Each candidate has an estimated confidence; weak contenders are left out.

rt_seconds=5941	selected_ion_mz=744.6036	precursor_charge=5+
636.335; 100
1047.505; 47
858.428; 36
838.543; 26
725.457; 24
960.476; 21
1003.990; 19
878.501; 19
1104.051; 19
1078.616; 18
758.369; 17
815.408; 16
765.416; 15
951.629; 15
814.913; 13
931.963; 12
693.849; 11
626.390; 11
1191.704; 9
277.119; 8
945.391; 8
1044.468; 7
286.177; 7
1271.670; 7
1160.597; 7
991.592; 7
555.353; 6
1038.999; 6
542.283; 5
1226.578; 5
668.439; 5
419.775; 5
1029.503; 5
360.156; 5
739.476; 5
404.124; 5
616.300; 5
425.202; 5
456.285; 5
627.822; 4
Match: AVKDLVVLLFETALLSSGFSLEDPQTHSNRIYR
Estimated probability: 90%
Modifications: none; Elemental formula: C168H268N44O51; Error: +2.3 ppm; Intensity explained: 77%; Protein: Heat shock protein HSP 90-beta (HSP90AB1, P08238); Protein's organism: Homo sapiens; Measured neutral mass: 3717.982 Da; Residues whose order the peaks leave open: A1-V6, F10-A13, P24-R33
Ion assignments:
  277.119 int FE
  286.177 int TAL
  419.775 b8++
  456.285 int VKDL
  626.390 b6
  627.822 y10-NH3++
  636.335 y10++
  693.849 y11++
  725.457 b7
  758.369 y12++
  814.913 y13++
  815.408 y13++ M+1
  838.543 b8
  858.428 y14++
  931.963 y15++
  951.629 b9
  960.476 y16++
  1003.990 y17++
  1038.999 y18-NH3++
  1047.505 y18++
  1104.051 y19++
  1160.597 y20++
  1271.670 y10

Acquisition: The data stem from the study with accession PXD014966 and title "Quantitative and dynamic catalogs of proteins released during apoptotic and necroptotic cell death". This one is from Homo sapiens. The study maps proteins released by human myeloid cells undergoing TNF-induced apoptosis or necroptosis using label-free proteomics in time-course experiments. These runs are total proteomes of cells treated with vehicle, a caspase inhibitor, or TNF plus a SMAC mimetic for 1 to 7 hours. Sample details: treatment: vehicle (DMSO); time: 7 h; method: label-free. Proteolysis: trypsin. For these spectra the fragmentation method was HCD.